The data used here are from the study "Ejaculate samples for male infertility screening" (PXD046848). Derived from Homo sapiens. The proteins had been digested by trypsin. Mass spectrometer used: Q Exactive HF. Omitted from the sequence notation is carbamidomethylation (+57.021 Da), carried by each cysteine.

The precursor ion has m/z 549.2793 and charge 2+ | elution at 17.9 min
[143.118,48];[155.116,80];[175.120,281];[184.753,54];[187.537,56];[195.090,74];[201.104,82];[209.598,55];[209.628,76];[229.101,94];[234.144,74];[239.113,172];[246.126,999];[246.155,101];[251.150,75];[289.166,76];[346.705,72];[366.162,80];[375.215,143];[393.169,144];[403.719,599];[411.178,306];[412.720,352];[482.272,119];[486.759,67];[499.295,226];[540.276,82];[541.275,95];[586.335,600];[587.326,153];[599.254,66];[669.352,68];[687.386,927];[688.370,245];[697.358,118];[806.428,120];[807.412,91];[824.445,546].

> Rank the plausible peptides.
CIHTSPLNR (firm)

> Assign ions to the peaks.
175.12 y1; 239.11 internal HT; 246.13 a2; 251.15 internal IH; 289.17 y2; 393.17 b3-H2O; 403.72 y7-H2O 2+; 411.18 b3; 412.72 y7 2+; 482.27 y4-NH3; 499.30 y4; 540.28 parent-H2O 2+; 586.34 y5; 599.25 b5; 687.39 y6; 806.43 y7-H2O; 807.41 y7-NH3; 824.45 y7

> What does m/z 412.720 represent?
The signal at m/z 412.720 is annotated y7 2+: the last 7 residues (HTSPLNR), charge 2+.

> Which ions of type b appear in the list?
b3 and b5.